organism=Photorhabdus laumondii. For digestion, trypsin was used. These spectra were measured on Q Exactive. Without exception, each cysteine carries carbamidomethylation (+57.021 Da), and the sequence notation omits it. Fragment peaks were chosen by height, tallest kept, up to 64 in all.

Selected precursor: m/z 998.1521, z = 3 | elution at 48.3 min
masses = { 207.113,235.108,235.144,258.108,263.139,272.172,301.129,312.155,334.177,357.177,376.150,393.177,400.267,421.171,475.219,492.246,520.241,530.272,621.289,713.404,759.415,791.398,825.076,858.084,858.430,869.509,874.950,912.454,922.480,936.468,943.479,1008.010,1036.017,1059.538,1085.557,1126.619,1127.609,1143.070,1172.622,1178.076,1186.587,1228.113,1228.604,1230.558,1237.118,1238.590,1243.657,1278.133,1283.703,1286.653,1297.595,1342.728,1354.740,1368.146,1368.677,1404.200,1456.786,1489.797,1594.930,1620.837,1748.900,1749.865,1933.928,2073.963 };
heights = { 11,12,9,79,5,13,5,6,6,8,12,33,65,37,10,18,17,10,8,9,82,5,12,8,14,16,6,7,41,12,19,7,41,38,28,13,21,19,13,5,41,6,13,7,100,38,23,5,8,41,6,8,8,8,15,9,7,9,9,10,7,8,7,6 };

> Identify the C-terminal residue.
Arginine [R].

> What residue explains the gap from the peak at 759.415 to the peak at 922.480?
The gap is 163.065, which matches tyrosine (Y), residue mass 163.063.

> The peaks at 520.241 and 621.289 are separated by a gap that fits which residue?
The spacing comes out at 101.048. That corresponds to threonine (T), residue mass 101.048.

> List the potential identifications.
GEAYVTSDVGQHQMFVALHYPFDKPR - very strong

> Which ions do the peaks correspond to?
1237.12 (y21++), 759.42 (y6), 258.11 (b3), 400.27 (y3), 922.48 (y7), 1286.65 (y22++), 1186.59 (y20++), 1059.54 (y8), 421.17 (b4), 393.18 (a4), 1085.56 (y18++), 1243.66 (y10), 1143.07 (y19++), 943.48 (y15++), 492.25 (a5), 520.24 (b5), 1172.62 (y9), 1228.60 (y21-NH3++), 272.17 (y2), 235.11 (internal AY), 207.11 (internal AY-CO), 1620.84 (y13), 530.27 (y8++), 1489.80 (y12), 235.14 (internal YV-CO), 1342.73 (y11), 621.29 (b6), 1933.93 (b18), 912.45 (y23+++), 1748.90 (y14), 874.95 (y14++), 334.18 (internal AYV), 1228.11 (y21-H2O++), 1278.13 (y22-NH3++), 1178.08 (y20-NH3++), 301.13 (internal HY), 263.14 (internal YV)